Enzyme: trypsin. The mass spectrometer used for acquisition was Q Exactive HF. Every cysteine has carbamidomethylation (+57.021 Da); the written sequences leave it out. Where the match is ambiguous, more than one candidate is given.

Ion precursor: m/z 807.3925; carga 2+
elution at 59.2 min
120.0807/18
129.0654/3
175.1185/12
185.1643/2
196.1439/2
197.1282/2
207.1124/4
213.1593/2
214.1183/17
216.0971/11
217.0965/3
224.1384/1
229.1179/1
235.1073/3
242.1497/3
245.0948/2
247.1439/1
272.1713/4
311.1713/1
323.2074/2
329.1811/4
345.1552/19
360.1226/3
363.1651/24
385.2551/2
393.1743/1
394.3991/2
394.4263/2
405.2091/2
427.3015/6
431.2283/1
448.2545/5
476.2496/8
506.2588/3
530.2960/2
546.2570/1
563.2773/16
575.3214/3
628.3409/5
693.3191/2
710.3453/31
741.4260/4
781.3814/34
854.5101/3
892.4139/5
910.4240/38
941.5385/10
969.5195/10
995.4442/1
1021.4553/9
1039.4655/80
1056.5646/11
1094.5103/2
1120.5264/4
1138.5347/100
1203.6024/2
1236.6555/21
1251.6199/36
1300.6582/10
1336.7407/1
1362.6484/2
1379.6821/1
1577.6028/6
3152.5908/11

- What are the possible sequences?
  FSQIVEEAFGTTER
Est. probability: 99%

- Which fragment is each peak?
  imm F = 120.08, y1 = 175.12, internal IV-28 = 185.16, a2 = 207.11, internal IV = 213.16, internal SQ = 216.10, b2-18 = 217.10, internal VE = 229.12, b2 = 235.11, internal QI = 242.15, internal SQI-18 = 311.17, internal SQI = 329.18, b3-18 = 345.16, b3 = 363.17, y3 = 405.21, a4 = 448.25, b4 = 476.25, y4 = 506.26, y5 = 563.28, b5 = 575.32, y6-17 = 693.32, y6 = 710.35, y7 = 781.38, y8-18 = 892.41, y8 = 910.42, y9-18 = 1021.46, y9 = 1039.47, y10-18 = 1120.53, y10 = 1138.53, y11 = 1251.62, y12-17 = 1362.65, y12 = 1379.68

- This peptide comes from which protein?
  Sh3 domain grb2-like protein B1 (Endophilin B1) (G4V6X1), residues 17 to 30; number of other genes with the same peptide: 1.

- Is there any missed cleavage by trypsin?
  Missed sites: 0.

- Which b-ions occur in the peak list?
  b2, b3, b4 and b5.

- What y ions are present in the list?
  y1, y3, y4, y5, y6, y7, y8, y9, y10, y11 and y12.